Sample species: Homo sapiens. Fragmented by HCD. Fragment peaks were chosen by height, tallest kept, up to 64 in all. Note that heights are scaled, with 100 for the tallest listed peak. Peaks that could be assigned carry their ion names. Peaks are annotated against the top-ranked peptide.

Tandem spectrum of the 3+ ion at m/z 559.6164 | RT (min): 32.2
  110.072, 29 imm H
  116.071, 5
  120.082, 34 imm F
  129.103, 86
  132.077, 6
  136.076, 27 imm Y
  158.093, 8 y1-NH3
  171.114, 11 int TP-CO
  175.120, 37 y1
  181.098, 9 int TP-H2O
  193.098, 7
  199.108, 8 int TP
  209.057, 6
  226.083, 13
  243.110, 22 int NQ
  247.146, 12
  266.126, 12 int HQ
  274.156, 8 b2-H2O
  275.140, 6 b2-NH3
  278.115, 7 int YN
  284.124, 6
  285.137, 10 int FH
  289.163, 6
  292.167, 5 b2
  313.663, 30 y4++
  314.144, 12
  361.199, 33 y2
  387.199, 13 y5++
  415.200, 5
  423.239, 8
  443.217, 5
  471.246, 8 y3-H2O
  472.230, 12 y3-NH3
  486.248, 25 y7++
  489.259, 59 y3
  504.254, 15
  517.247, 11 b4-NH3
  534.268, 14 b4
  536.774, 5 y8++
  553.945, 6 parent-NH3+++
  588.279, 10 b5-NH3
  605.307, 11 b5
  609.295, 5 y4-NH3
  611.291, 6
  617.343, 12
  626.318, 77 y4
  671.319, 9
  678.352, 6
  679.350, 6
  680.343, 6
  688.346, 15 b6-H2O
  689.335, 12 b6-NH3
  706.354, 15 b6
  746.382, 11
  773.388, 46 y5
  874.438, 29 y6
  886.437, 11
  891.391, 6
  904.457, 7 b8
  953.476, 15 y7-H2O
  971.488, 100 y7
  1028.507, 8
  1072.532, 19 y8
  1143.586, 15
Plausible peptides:
* KYNQATPTFHQWR | firm
Modifications: none; Monoisotopic mass: 1675.8219 Da; Precursor error: +3.2 ppm; Intensity explained: 74%; Backbone bonds with an ion: 10 of 12; Order taken from the database: K1-Y2, N3-Q4